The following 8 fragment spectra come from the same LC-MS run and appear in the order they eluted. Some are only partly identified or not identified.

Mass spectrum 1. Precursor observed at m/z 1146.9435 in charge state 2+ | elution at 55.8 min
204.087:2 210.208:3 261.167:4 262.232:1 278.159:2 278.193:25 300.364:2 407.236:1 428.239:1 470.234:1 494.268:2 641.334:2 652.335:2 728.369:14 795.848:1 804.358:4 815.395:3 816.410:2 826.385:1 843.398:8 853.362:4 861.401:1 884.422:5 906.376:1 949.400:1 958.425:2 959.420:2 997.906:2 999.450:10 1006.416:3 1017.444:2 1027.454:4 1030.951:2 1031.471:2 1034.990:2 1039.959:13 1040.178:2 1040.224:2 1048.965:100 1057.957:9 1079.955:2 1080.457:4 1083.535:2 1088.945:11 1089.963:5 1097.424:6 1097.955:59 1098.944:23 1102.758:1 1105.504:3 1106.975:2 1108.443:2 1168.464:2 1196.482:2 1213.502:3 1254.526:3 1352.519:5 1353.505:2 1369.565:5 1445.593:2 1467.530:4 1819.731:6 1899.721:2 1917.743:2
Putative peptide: LSSSDR(+6)YS(ph)DAS(ph)DDSFSEPR(+6)
How sure: 98%
Labelled peaks: 261.167 -> y(2)-NH3, 278.159 -> internal DR(+6), 278.193 -> y(2), 407.236 -> y(3), 494.268 -> y(4), 641.334 -> y(5), 652.335 -> b(6), 728.369 -> y(6), 815.395 -> b(7), 843.398 -> y(7), 853.362 -> y(14)-H3PO4++, 884.422 -> b(8)-H3PO4, 958.425 -> y(8), 997.906 -> y(17)-H3PO4++, 999.450 -> b(9)-H3PO4, 1027.454 -> y(9)-H3PO4, 1097.424 -> b(9), 1097.955 -> prec-H3PO4++, 1168.464 -> b(10), 1213.502 -> y(11)-H3PO4, 1352.519 -> b(12)-H3PO4, 1467.530 -> b(13)-H3PO4

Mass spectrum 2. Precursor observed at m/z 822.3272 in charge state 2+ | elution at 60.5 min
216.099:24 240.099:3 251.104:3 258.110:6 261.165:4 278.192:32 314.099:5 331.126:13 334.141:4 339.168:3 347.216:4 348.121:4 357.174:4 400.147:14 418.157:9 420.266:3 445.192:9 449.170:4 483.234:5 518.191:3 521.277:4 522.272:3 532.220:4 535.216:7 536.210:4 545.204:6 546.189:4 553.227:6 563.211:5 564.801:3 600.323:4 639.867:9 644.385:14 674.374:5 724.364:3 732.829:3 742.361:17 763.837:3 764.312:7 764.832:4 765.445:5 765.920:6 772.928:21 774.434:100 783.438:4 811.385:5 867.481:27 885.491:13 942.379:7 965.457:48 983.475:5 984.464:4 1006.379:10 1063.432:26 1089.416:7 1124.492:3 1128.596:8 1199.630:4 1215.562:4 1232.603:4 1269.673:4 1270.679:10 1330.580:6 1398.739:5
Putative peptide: SQDSYPGS(ph)PSLS(ph)PR(+6)
How sure: 99%
Labelled peaks: 216.099 -> b(2), 251.104 -> internal SY, 261.165 -> y(2)-NH3, 278.192 -> y(2), 314.099 -> b(3)-NH3, 331.126 -> b(3), 347.216 -> y(3)-H3PO4, 400.147 -> b(4)-H2O, 418.157 -> b(4), 445.192 -> y(3), 483.234 -> y(9)-H3PO4++, 532.220 -> y(9)++, 563.211 -> b(5)-H2O, 644.385 -> y(6)-H3PO4, 742.361 -> y(6), 811.385 -> y(7)-H3PO4, 965.457 -> y(9)-H3PO4, 1063.432 -> y(9), 1215.562 -> y(11)-H3PO4, 1330.580 -> y(12)-H3PO4

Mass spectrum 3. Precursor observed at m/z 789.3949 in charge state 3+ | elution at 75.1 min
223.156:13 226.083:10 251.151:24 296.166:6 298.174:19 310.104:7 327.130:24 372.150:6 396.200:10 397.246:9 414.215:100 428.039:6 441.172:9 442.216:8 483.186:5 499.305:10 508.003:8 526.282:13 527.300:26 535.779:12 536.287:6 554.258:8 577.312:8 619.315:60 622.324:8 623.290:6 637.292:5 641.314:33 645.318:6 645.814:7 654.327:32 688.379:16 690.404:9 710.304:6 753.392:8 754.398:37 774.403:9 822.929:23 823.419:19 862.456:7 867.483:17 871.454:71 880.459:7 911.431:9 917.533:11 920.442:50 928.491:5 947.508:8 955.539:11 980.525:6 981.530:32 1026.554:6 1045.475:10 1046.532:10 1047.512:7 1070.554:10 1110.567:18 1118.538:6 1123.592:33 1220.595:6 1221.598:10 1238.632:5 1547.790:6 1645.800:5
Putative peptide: LYHLPPPTVGPHSIAS(ph)PPEDR(+6)
How sure: 80%
Could also be: LYHLPPPTVGPHS(ph)IASPPEDR(+6) - 10%
The site of the modification is ambiguous.
Labelled peaks for the first candidate: 296.166 -> y(2), 396.200 -> b(3)-H2O, 414.215 -> b(3), 499.305 -> a(4), 527.300 -> b(4), 619.315 -> y(5), 637.292 -> y(11)-H2O++, 774.403 -> y(15)-H3PO4++, 822.929 -> y(16)-H3PO4++, 871.454 -> y(17)-H3PO4++, 911.431 -> y(17)-H2O++, 920.442 -> y(17)++, 1118.538 -> y(20)-NH3++, 1547.790 -> y(15)-H3PO4

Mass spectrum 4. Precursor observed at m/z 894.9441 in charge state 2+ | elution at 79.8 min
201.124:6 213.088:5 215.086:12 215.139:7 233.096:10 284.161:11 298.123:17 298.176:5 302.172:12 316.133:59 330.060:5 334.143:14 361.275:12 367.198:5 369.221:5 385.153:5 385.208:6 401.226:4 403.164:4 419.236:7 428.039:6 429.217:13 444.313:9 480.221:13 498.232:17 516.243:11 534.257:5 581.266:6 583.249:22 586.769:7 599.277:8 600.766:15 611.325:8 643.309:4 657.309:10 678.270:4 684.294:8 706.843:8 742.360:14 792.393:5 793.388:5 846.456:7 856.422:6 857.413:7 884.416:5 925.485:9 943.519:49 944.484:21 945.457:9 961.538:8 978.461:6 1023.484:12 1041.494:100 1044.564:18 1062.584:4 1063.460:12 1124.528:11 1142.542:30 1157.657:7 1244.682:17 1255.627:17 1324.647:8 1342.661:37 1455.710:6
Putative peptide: MTTISLTPSNSNT(ph)PLK(+4)
How sure: 90%
Could also be: MTTISLTPSNS(ph)NTPLK(+4) - 5%
The site of the modification is ambiguous.
Labelled peaks for the first candidate: 201.124 -> internal IS, 215.086 -> b(2)-H2O, 215.139 -> internal TI, 233.096 -> b(2), 284.161 -> internal TIS-H2O, 302.172 -> internal TIS, 316.133 -> b(3)-H2O, 334.143 -> b(3), 361.275 -> y(3), 429.217 -> b(4)-H2O, 444.313 -> y(4)-H3PO4, 534.257 -> b(5), 846.456 -> y(8)-H3PO4, 857.413 -> y(7), 943.519 -> y(9)-H3PO4, 1023.484 -> y(9)-H2O, 1041.494 -> y(9), 1044.564 -> y(10)-H3PO4, 1124.528 -> y(10)-H2O, 1142.542 -> y(10), 1157.657 -> y(11)-H3PO4, 1244.682 -> y(12)-H3PO4, 1255.627 -> y(11), 1324.647 -> y(12)-H2O, 1342.661 -> y(12)

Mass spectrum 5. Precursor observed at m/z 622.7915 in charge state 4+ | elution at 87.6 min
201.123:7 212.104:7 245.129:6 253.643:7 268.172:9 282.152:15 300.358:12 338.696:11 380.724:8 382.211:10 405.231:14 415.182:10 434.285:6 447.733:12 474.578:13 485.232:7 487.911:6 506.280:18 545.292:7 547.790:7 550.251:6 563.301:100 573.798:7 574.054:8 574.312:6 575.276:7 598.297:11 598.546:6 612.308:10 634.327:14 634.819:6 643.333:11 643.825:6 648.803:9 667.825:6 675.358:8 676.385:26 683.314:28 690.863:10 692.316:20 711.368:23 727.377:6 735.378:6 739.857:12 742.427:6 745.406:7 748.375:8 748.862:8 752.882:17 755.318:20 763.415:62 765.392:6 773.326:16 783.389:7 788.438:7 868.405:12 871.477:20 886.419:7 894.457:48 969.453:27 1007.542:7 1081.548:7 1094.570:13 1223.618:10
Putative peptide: GELR(+6)S(ph)GSLT(ph)PTESIMSLGTHSR(+6)
How sure: 95%
Labelled peaks: 201.123 -> internal SL, 245.129 -> y(4)-NH3++, 253.643 -> y(4)++, 268.172 -> y(2), 282.152 -> y(5)++, 338.696 -> y(6)++, 382.211 -> y(7)++, 405.231 -> y(3), 415.182 -> internal PTES, 447.733 -> y(8)++, 474.578 -> y(13)+++, 485.232 -> b(9)-H3PO4++, 506.280 -> y(4), 545.292 -> y(5)-H2O, 547.790 -> y(10)++, 563.301 -> y(5), 598.297 -> prec-H3PO4++++, 598.546 -> prec-H3PO4++++ 13C, 612.308 -> y(11)++, 648.803 -> b(12)-H3PO4++, 675.358 -> b(7)-H3PO4, 676.385 -> y(6), 692.316 -> b(13)-H3PO4++, 711.368 -> y(13)++, 745.406 -> y(7)-H2O, 748.862 -> b(14)-H3PO4++, 752.882 -> y(14)-H3PO4++, 755.318 -> b(7)-H2O, 763.415 -> y(7), 773.326 -> b(7), 788.438 -> b(8)-H3PO4, 868.405 -> b(8)-H2O, 886.419 -> b(8), 894.457 -> y(8), 969.453 -> b(9)-H3PO4, 1007.542 -> y(9), 1094.570 -> y(10), 1223.618 -> y(11)

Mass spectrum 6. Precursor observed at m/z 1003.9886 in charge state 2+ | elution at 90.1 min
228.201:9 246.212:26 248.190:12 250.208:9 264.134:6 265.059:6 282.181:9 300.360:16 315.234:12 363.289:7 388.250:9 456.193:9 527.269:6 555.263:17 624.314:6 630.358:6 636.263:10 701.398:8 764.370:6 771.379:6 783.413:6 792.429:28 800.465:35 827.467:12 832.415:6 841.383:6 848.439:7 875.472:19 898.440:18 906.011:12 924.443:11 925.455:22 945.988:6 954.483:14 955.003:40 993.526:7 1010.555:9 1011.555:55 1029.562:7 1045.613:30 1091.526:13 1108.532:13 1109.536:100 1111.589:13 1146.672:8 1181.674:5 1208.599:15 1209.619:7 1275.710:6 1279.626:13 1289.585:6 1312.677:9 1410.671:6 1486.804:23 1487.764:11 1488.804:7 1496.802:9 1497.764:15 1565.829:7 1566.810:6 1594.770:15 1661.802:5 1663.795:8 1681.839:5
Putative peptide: LK(+4)S(ph)PSMAVPSPGWVAS(ph)PK(+4)
How sure: 98%
Labelled peaks: 228.201 -> b(2)-H2O, 246.212 -> b(2), 248.190 -> y(2), 265.059 -> internal S(ph)P, 315.234 -> b(3)-H3PO4, 388.250 -> y(4)-H3PO4, 555.263 -> y(10)++, 624.314 -> internal PSPGWV, 630.358 -> b(6)-H3PO4, 701.398 -> b(7)-H3PO4, 771.379 -> y(6), 800.465 -> b(8)-H3PO4, 827.467 -> y(8)-H3PO4, 898.440 -> b(8), 925.455 -> y(8), 955.003 -> prec-H3PO4++, 1011.555 -> y(10)-H3PO4, 1091.526 -> y(10)-H2O, 1109.536 -> y(10), 1181.674 -> y(12)-H3PO4, 1208.599 -> y(11), 1279.626 -> y(12), 1312.677 -> y(13)-H3PO4, 1410.671 -> y(13), 1496.802 -> y(15)-H3PO4, 1594.770 -> y(15), 1661.802 -> b(16)-H3PO4, 1663.795 -> y(16)-H3PO4

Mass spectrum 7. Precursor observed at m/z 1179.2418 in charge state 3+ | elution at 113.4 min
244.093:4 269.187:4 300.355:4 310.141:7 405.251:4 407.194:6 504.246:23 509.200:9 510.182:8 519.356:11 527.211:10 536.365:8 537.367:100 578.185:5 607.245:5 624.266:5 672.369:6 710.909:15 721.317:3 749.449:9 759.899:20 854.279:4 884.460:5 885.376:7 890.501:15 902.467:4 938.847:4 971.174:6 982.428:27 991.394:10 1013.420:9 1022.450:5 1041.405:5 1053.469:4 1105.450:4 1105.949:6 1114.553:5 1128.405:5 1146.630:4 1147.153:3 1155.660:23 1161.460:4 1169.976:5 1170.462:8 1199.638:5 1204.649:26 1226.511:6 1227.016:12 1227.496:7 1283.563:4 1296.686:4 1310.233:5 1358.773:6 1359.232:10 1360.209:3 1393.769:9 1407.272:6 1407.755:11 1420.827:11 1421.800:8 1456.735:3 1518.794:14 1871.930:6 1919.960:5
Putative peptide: QDAET(ph)PPPPDPPAPETLLAPPPLPST(ph)PDPPR(+6)R(+6)
How sure: 65%
Could also be: QDAET(ph)PPPPDPPAPETLLAPPPLPS(ph)TPDPPR(+6)R(+6) - 25%
The site of the modification is ambiguous.
Labelled peaks for the first candidate: 244.093 -> b(2), 269.187 -> y(4)++, 310.141 -> internal PPD, 405.251 -> internal PPPL, 407.194 -> internal PPPD, 504.246 -> internal PPPPD, 519.356 -> y(4)-H2O, 527.211 -> b(5)-H3PO4, 537.367 -> y(4), 578.185 -> internal PST(ph)PD, 624.266 -> b(6)-H3PO4, 710.909 -> y(13)-H3PO4++, 721.317 -> b(7)-H3PO4, 749.449 -> y(6), 759.899 -> y(13)++, 1114.553 -> y(9), 1155.660 -> y(22)-H3PO4++, 1204.649 -> y(22)++, 1310.233 -> y(25)-H3PO4++, 1407.272 -> y(27)-H3PO4++, 1407.755 -> y(26)++, 1420.827 -> y(13)-H3PO4, 1518.794 -> y(13), 1919.960 -> b(19)-H3PO4

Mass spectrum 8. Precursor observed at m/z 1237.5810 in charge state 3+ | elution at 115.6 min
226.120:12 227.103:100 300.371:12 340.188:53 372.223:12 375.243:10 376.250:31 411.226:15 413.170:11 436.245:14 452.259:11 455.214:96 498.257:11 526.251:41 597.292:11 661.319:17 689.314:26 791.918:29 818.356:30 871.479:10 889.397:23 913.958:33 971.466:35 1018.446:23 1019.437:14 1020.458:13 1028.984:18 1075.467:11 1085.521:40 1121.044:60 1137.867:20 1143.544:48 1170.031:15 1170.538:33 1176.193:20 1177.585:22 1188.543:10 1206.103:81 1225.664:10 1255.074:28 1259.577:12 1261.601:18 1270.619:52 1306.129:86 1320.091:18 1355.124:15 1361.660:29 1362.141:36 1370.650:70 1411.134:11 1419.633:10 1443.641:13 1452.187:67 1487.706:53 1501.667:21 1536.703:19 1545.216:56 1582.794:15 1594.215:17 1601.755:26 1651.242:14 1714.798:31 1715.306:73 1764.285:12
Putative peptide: AIPELDAYEAEGLALDDEDVEELTAS(ph)QR(+6)EAAER(+6)
How sure: 75%
Could also be: AIPELDAYEAEGLALDDEDVEELT(ph)ASQR(+6)EAAER(+6) - 25%
The site of the modification is ambiguous.
Labelled peaks for the first candidate: 227.103 -> internal PE, 340.188 -> internal IPE, 411.226 -> b(4), 436.245 -> y(7)++, 452.259 -> y(4), 455.214 -> internal PELD, 526.251 -> internal PELDA, 689.314 -> internal PELDAY, 791.918 -> y(14)-H3PO4++, 871.479 -> y(7), 913.958 -> y(16)-H3PO4++, 971.466 -> y(17)-H3PO4++, 1020.458 -> y(17)++, 1028.984 -> y(18)-H3PO4++, 1085.521 -> y(19)-H3PO4++, 1121.044 -> y(20)-H3PO4++, 1170.031 -> y(20)++, 1170.538 -> y(20)++ 13C, 1177.585 -> y(21)-H3PO4++, 1206.103 -> y(22)-H3PO4++, 1225.664 -> y(11)-H3PO4, 1255.074 -> y(22)++, 1259.577 -> b(12), 1270.619 -> y(23)-H3PO4++, 1306.129 -> y(24)-H3PO4++, 1355.124 -> y(24)++, 1370.650 -> y(25)-H3PO4++, 1411.134 -> y(25)-NH3++, 1419.633 -> y(25)++, 1452.187 -> y(26)-H3PO4++, 1487.706 -> y(27)-H3PO4++, 1536.703 -> y(27)++, 1545.216 -> y(28)-H3PO4++, 1594.215 -> y(28)++, 1601.755 -> y(29)-H3PO4++, 1714.798 -> y(31)-H3PO4++, 1715.306 -> y(31)-H3PO4++ 13C

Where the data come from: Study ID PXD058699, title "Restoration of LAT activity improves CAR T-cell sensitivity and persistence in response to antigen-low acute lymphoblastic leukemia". Biological source: Homo sapiens. Sample details: strain: Jurkat (CD22BBz CAR clone) co-incubated with NALM6; material: cells; time: 15 min co-incubation; extract: phosphopeptides (TiO2 and Fe-NTA enrichment); fraction: high pH fraction 11. The protein sample was treated with trypsin for digestion. Recorded with HCD fragmentation (instrument: Q Exactive HF-X).